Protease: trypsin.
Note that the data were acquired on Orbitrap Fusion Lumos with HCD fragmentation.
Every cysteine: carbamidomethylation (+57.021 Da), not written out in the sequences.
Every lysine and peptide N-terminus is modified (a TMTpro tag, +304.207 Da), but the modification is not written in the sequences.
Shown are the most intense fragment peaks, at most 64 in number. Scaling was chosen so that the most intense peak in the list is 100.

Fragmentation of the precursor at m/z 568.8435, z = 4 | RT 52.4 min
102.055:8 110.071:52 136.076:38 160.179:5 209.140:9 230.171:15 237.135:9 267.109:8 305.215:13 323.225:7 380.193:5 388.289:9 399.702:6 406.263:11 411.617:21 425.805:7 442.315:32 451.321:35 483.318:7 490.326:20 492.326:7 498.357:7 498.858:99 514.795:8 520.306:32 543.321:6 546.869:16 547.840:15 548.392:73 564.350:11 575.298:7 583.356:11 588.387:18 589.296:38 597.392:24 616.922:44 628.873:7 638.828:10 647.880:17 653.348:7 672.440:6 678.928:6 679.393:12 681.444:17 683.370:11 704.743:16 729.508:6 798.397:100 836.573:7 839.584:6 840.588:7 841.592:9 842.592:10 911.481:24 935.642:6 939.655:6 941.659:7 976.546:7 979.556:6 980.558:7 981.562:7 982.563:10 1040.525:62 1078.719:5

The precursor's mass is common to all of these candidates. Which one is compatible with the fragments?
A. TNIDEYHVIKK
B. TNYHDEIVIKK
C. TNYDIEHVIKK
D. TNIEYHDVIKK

Candidate C: TNYDIEHVIKK. b and y ions that find a matching peak: 11 for A, 9 for B, 16 for C and 8 for D.

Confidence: 0.99
Explained peaks: [(798.40, "b4+"), (498.86, "y3++"), (548.39, "y4++"), (1040.53, "b6+"), (110.07, "Imm-H"), (616.92, "y5++"), (136.08, "Imm-Y"), (589.30, "b7++"), (451.32, "y1+"), (442.32, "y2++"), (520.31, "b2+"), (911.48, "b5+"), (411.62, "y5+++"), (681.44, "y6++"), (305.22, "tag ion"), (683.37, "b3+"), (406.26, "b1+"), (638.83, "b8++"), (209.14, "int HV-CO"), (237.14, "int HV"), (267.11, "int EH"), (102.06, "Imm-E"), (492.33, "y7+++"), (672.44, "y6-H2O++"), (380.19, "int IEH")]